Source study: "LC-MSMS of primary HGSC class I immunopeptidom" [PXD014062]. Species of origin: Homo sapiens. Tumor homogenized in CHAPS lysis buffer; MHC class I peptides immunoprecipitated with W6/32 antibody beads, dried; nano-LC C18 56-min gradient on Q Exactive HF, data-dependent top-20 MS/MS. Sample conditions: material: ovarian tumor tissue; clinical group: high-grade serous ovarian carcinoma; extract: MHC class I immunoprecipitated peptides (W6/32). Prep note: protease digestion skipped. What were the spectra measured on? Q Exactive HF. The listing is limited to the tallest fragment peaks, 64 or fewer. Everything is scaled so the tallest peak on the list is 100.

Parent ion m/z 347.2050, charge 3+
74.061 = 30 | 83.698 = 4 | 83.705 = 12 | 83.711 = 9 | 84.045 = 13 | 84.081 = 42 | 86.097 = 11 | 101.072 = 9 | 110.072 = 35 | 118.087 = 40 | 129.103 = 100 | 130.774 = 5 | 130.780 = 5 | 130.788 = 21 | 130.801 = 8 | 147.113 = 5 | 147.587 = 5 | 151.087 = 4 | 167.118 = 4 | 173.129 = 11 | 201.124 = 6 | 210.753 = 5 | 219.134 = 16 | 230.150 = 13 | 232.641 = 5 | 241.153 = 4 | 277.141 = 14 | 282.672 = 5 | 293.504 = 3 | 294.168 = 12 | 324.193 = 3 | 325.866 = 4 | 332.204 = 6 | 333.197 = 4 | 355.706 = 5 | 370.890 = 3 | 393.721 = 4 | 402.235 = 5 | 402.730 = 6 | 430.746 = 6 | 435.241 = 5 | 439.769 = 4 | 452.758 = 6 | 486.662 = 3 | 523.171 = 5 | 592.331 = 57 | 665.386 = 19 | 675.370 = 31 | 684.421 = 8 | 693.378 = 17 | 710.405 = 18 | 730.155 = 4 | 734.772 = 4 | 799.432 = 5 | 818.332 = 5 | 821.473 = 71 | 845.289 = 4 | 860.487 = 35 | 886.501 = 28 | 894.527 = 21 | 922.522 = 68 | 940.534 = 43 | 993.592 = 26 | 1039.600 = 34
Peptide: HRIGQTKTV
Posterior probability: 99%
Modified residues: none
Elemental formula: C44H78N16O13
Monoisotopic mass: 1038.5934 Da
Precursor error: -0.2 ppm
Share of listed intensity explained: 56%
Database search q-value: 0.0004
Source protein: SWI/SNF-related matrix-associated actin-dependent regulator of chromatin subfamily A member 5 (SMARCA5, O60264)
Position in protein: 594-602
Protein's organism: Homo sapiens
Order not fixed by the main ion series: H1-R2, I3-G4
Peak labels: imm T at 74.061; imm Q-NH3 at 84.045; imm K-NH3 at 84.081; imm L/I at 86.097; imm Q at 101.072; imm H at 110.072; y1 at 118.087; b2++ at 147.587; y2-H2O at 201.124; y2 at 219.134; b4++ at 232.641; b2-NH3 at 277.141; b2 at 294.168; b7-H2O++ at 402.235; b7-NH3++ at 402.730; b8-H2O++ at 452.758; b5 at 592.331; a6 at 665.386; b6-H2O at 675.370; b6 at 693.378; b7 at 821.473; a8 at 894.527; b8 at 922.522; prec at 1039.600